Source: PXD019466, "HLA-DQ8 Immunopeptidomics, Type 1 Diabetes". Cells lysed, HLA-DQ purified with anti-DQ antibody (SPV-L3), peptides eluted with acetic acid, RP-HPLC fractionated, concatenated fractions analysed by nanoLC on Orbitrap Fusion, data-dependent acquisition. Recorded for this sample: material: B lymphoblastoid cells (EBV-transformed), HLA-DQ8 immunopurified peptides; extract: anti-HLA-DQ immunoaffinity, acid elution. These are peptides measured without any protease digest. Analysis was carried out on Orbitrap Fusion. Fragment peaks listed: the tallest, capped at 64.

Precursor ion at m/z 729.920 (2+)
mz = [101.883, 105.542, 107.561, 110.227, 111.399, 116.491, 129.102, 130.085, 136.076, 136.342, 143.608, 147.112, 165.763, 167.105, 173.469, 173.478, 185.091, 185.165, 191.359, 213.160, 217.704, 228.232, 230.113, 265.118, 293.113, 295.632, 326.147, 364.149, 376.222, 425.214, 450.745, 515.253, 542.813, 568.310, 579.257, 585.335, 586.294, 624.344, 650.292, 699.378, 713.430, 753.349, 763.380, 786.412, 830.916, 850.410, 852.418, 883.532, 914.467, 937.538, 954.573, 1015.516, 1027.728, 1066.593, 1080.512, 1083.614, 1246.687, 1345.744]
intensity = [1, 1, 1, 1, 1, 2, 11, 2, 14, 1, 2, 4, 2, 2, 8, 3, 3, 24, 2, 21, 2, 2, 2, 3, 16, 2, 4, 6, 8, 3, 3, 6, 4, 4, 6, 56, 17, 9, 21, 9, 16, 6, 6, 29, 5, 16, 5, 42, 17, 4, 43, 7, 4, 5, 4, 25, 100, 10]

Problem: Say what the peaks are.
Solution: y1-H2O 129.102, y1-NH3 130.085, imm. Y 136.076, y1 147.112, a2 185.165, b2 213.160, int(YE-CO) 265.118, int(YE) 293.113, int(PNN) 326.147, int(YEA) 364.149, b3 376.222, y5-NH3 568.310, y5 585.335, y6 713.430, y8 883.532, y9-NH3 937.538, y9 954.573, y10-NH3 1066.593, y10 1083.614, y11 1246.687, y12 1345.744

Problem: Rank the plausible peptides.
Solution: LVYEAGLKPNNLK - very strong, 99%

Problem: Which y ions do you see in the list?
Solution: y1, y5, y6, y8, y9, y10, y11 and y12.

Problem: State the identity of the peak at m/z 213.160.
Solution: mz=213.160; ion=b2; description=the first 2 residues (LV), charge 1+